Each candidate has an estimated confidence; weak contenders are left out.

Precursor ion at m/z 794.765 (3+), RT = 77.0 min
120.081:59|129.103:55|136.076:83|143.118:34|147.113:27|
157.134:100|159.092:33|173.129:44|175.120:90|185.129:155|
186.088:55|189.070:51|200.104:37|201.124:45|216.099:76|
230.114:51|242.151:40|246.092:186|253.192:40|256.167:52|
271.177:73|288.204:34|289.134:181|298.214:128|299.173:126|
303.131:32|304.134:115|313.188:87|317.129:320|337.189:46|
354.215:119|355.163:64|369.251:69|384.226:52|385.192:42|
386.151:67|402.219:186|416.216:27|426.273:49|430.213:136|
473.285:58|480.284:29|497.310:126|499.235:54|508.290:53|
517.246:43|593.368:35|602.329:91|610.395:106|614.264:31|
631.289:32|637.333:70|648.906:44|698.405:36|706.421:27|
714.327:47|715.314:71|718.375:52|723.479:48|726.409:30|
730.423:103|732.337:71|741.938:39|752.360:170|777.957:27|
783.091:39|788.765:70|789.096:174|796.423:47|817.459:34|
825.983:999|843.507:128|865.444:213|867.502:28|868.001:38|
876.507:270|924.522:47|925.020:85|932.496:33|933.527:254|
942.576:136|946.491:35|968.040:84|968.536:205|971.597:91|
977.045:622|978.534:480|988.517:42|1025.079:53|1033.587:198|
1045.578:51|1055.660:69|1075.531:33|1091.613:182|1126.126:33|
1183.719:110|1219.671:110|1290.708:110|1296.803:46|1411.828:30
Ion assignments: 175.120 (y1) | 473.285 (y4) | 602.329 (y5) | 730.423 (y6) | 843.507 (y7) | 942.576 (y8) | 1055.660 (y9) | 1183.719 (y11) | 1296.803 (y12) | 648.906 (y12^2) | 1411.828 (y13) | 706.421 (y13^2) | 741.938 (y14^2) | 825.983 (y16^2) | 876.507 (y17^2) | 933.527 (y18^2) | 977.045 (y19^2) | 1033.587 (y20^2) | 1126.126 (y23^2) | 189.070 (b2) | 246.092 (b3) | 317.129 (b4) | 430.213 (b5) | 517.246 (b6) | 631.289 (b7) | 732.337 (b8) | 867.502 (y17-18^2) | 868.001 (y17-17^2) | 924.522 (y18-18^2) | 925.020 (y18-17^2) | 968.040 (y19-18^2) | 968.536 (y19-17^2) | 1025.079 (y20-17^2) | 499.235 (b6-18) | 614.264 (b7-17) | 714.327 (b8-18) | 715.314 (b8-17) | 289.134 (a4) | 402.219 (a5) | 788.765 (p-18^3) | 789.096 (p-17^3) | 157.134 (AL-28 internal) | 173.129 (LS-28 internal) | 185.129 (AL internal) | 186.088 (GGA internal) | 201.124 (LS internal) | 216.099 (NT internal) | 242.151 (GAL internal) | 299.173 (ALN internal) | 303.131 (SNT internal) | 355.163 (PAAD internal) | 416.216 (LSNT internal)
Sequence: MGGALSNTPAADLGAIVIKEALNR
Reliability: 0.98
Could also be: n/a
PTMs: none
Elemental formula: C102H176N30O33S
Calculated monoisotopic mass: 2381.2737 Da
Share of listed intensity explained: 63%
Neutral mass: 2381.273 Da
Order not shown by the fragments: P9-A10, G14-A15, A21-N23

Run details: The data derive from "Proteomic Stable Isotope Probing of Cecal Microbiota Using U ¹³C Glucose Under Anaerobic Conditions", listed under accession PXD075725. Proteins extracted from anaerobic cultures, FASP trypsin digestion (30 kDa filters), desalted; 1 µg peptides on XSelect CSH C18 nanoLC, 90 min gradient, Orbitrap Fusion DDA, HCD MS2 at 30,000 resolution, 5 m/z isolation window. Conditions of this sample: organism: mouse cecal microbiota; treatment: 100% U-13C glucose labelling; medium: deoxygenated M9 medium with 0.3 g/L sodium thioglycolate; setting: anaerobic incubation. Proteins were cut into peptides with trypsin. Acquired on Orbitrap Fusion Lumos with HCD.